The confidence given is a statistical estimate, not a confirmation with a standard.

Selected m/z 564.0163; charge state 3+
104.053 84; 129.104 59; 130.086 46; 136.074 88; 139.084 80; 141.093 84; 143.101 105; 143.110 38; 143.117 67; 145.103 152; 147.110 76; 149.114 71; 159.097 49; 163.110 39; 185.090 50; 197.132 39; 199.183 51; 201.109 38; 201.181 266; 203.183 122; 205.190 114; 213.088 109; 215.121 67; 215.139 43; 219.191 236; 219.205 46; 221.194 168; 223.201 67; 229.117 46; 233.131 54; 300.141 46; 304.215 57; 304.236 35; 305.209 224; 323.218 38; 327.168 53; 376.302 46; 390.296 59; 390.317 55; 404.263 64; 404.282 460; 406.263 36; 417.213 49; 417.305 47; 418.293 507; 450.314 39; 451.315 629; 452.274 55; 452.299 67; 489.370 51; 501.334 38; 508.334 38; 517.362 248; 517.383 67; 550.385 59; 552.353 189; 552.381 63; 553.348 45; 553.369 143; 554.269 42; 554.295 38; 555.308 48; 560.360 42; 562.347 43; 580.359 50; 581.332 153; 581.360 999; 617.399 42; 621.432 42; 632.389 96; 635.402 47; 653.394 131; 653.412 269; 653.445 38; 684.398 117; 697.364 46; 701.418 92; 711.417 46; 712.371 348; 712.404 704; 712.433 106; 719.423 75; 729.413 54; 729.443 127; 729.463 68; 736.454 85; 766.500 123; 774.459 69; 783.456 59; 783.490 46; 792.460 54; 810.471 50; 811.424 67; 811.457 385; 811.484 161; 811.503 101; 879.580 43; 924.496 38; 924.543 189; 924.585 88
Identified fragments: 104.053 imm. M, 136.074 imm. Y, 390.296 a1, 418.293 b1, 451.315 y1, 553.369 a2, 581.360 b2, 635.402 y3-H2O, 653.412 y3, 684.398 a3, 712.404 b3, 766.500 y4, 811.457 b4, 879.580 y5, 924.543 b5
Suggested sequence: [iTRAQ8plex]-LYMVLITTK[iTRAQ8plex] 99%
Modifications: an iTRAQ 8-plex tag on the N-terminus and an iTRAQ 8-plex tag on K9
Elemental formula: C65[13C]14H136N16[15N]2O19S
Theoretical neutral mass: 1689.0360 Da
Precursor error: -5.3 ppm
Explained intensity: 38%
From protein: Coatomer subunit delta (ARCN1, A0ABI8ACA0)
Protein positions: 41-49
Observed mass: 1689.027 Da
Stretches of unproven order: none

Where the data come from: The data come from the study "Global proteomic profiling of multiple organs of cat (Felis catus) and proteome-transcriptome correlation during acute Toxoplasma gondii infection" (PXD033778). Species: Felis catus. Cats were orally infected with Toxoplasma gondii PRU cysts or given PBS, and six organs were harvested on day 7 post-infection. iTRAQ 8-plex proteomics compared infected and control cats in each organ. Sample conditions: time: 7 days post-infection. Digestion protease: trypsin. Data acquired on TripleTOF 5600.